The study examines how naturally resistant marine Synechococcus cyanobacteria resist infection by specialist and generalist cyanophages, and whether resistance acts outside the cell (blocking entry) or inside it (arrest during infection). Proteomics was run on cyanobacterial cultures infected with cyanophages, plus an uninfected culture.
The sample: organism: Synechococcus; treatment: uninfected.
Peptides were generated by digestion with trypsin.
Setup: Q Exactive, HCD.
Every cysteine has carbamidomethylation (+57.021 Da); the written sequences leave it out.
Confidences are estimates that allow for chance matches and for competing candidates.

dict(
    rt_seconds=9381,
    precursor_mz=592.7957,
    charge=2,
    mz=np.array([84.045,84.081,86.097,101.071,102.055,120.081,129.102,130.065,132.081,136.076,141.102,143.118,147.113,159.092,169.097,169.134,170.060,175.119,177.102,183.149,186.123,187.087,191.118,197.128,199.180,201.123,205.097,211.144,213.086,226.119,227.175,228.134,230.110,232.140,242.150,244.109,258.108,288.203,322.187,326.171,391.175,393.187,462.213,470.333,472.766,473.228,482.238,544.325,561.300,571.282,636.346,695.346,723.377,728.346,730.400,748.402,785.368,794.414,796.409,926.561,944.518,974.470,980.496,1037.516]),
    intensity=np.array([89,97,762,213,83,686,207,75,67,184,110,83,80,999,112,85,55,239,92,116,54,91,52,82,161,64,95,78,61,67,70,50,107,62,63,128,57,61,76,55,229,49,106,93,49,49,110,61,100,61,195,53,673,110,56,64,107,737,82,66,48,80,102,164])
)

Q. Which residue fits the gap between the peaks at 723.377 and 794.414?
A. Gap of 71.037 observed, consistent with residue mass 71.037 for alanine (A).

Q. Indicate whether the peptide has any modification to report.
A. No, none.

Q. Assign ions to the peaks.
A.
  159.092 imm W
  794.414 y7
  120.081 imm F
  723.377 y6
  175.119 y1
  391.175 b3
  101.071 imm Q
  636.346 y5
  1037.516 y9
  244.109 internal GW
  482.238 y8-NH3++
  462.213 b4
  980.496 y8
  205.097 b2
  177.102 a2
  187.087 b2-H2O
  84.045 imm Q-NH3
  322.187 y2
  228.134 internal QV

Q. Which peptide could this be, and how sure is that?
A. FGWASSQVFR
Confidence: 0.99
Could also be: nothing close

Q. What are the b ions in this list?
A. b2, b3 and b4.

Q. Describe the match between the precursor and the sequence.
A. Error in ppm: -0.5 (calculated m/z 592.7960).

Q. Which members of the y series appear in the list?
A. y1, y2, y5, y6, y7, y8 and y9.